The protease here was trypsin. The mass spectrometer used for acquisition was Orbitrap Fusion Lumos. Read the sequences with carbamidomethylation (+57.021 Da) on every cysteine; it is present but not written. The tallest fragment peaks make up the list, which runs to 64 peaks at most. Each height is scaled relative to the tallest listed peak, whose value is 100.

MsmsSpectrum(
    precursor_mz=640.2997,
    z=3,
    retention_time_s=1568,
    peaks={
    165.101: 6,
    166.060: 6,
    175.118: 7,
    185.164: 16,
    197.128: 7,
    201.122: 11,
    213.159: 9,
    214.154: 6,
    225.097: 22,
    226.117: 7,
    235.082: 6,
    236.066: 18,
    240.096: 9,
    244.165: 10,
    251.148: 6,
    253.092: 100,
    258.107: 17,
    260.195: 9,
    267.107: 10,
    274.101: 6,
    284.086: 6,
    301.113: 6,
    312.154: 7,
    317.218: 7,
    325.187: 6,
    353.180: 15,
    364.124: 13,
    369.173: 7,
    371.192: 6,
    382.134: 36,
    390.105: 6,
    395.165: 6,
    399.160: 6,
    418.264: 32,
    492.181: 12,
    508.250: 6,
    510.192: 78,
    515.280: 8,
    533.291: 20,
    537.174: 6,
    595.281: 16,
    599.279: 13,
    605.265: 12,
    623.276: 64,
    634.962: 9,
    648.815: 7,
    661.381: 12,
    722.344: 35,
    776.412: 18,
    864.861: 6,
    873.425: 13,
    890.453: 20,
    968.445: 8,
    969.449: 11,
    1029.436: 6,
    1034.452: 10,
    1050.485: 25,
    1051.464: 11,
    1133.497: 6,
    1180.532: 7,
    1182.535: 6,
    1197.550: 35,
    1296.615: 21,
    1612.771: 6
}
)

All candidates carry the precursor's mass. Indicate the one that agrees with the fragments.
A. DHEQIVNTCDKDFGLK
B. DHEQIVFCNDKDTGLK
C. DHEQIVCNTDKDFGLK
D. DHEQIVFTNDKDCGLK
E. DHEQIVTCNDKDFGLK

B, which is DHEQIVFCNDKDTGLK. Count the b and y ions that match: 11 for A, 18 for B, 11 for C, 12 for D and 11 for E.

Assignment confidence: 0.99
Fragment ions: {"185.164": "int(IV-CO)", "201.122": "y4-NH3++", "213.159": "int(IV)", "225.097": "a2+", "235.082": "b2-H2O+", "240.096": "int(EQ-H2O)", "253.092": "b2+", "258.107": "int(EQ)", "260.195": "y2+", "267.107": "int(HE)", "274.101": "int(DTG)", "317.218": "y3+", "353.180": "int(EQI-H2O)", "364.124": "b3-H2O+", "371.192": "int(EQI)", "382.134": "b3+", "390.105": "int(CND)", "395.165": "int(HEQ)", "418.264": "y4+", "492.181": "b4-H2O+", "508.250": "int(HEQI)", "510.192": "b4+", "515.280": "y5-H2O+", "533.291": "y5+", "537.174": "int(FCND)", "595.281": "a5+", "599.279": "y10++", "605.265": "b5-H2O+", "623.276": "b5+", "648.815": "y11++", "661.381": "y6+", "722.344": "b6+", "776.412": "y7+", "873.425": "y8-NH3+", "890.453": "y8+", "1029.436": "b8+", "1050.485": "y9+", "1180.532": "y10-NH3+", "1197.550": "y10+", "1296.615": "y11+"}